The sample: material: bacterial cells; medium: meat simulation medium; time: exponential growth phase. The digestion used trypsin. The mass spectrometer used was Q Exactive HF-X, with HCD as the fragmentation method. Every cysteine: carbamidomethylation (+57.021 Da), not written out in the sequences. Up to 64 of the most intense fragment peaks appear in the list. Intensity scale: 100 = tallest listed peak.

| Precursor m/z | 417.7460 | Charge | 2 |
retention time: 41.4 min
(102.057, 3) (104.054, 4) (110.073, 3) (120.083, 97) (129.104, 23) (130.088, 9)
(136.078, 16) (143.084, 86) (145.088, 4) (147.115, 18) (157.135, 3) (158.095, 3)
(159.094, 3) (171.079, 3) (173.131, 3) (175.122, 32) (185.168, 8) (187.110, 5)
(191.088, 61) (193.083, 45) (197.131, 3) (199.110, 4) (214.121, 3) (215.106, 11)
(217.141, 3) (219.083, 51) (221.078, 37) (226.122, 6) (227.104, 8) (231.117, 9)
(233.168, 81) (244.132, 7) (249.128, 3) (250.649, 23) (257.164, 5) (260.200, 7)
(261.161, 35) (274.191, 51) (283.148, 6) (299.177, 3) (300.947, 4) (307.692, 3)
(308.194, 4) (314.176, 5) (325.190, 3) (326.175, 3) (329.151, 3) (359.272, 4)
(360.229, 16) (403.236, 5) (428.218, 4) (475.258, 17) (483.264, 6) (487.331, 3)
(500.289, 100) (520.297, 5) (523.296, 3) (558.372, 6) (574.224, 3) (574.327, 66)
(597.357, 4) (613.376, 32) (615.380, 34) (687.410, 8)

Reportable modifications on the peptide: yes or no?
No.

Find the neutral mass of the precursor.
833.477 Da, found by subtracting 1.00728 from the m/z and multiplying the difference by 2.

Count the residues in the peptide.
Residues: 7.

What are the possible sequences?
{"FIVDVNK": "99%"}

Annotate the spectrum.
y1 = 147.12, y6 = 687.41, b2 = 261.16, b3 = 360.23, b4 = 475.26, b5 = 574.33, y1-H2O = 129.10, y1-NH3 = 130.09, y2-NH3 = 244.13, a2 = 233.17, int(VDVN) = 428.22, F immonium = 120.08

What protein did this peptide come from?
TPM domain-containing protein (CKN69_09685, A0A7Z8G4M0, Carnobacterium divergens), residues 58 to 64 (other genes whose proteins hold it: 1).

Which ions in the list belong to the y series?
y1 and y6.

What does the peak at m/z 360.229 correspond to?
The peak at m/z 360.229 comes from b3, that is, the first 3 residues (FIV), charge 1+.

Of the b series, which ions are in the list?
b2, b3, b4 and b5.